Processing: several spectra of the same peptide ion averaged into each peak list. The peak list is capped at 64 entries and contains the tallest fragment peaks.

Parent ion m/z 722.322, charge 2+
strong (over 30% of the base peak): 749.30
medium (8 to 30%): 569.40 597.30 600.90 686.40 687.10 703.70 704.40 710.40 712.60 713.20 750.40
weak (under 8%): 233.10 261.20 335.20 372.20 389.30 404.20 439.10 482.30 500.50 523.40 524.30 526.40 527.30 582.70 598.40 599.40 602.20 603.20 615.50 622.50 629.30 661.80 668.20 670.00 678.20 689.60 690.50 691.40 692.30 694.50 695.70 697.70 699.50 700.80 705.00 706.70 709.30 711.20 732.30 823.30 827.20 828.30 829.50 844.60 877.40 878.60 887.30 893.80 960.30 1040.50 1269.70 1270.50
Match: C(pyrocam)YPYKPQYADR
Estimated probability: 0.99
Competing matches: none
Modified residues: cyclised carbamidomethylation on C1
Intensity explained: 41%
Species: Schizosaccharomyces pombe
Order taken from the database: C1-Y2, P6-Q7, Y8-D10
Fragment annotation: 404.20 -> b3, 524.30 -> y4, 569.40 -> y9(2+), 713.20 -> parent-H2O(2+), 732.30 -> y6-NH3, 749.30 -> y6, 750.40 -> y6+i, 877.40 -> y7, 878.60 -> y7+i, 1040.50 -> y8, 1269.70 -> b10, 1270.50 -> b10+i

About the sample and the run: The sample was taken from Schizosaccharomyces pombe. The spectra were recorded with CID fragmentation. The fragment scans are low resolution (about ±0.5 m/z).